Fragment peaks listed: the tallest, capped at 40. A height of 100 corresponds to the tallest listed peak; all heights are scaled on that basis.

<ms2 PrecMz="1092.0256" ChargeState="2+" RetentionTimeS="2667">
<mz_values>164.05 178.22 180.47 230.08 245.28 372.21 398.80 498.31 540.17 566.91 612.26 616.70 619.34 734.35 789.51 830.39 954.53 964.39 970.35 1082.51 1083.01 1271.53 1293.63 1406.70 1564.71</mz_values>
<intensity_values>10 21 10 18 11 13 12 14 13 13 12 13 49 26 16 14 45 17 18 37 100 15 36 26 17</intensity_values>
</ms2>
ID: DGGVEATFISADGTKDPEFVK
Confidence: uncertain, 60%
Observed mass: 2182.037 Da
Fragment assignments:
- b3, 230.08
- b7-H2O, 612.26
- y5, 619.34
- prec-H2O++, 1083.01
- y12, 1293.63
- y13, 1406.70
- b16, 1564.71

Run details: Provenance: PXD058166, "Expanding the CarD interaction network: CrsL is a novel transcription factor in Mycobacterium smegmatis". Sample species: Mycolicibacterium smegmatis. Recorded for this sample: material: cells; genotype: CarD-FLAG; treatment: anhydrotetracycline induction; dose: 1 ng/mL anhydrotetracycline; time: stationary phase (24 h); medium: Middlebrook 7H9 with 0.2% glycerol and 0.05% Tween 80; extract: anti-FLAG immunoprecipitation eluate. Protease used: trypsin. Fragmentation: HCD; instrument: Orbitrap Fusion Lumos.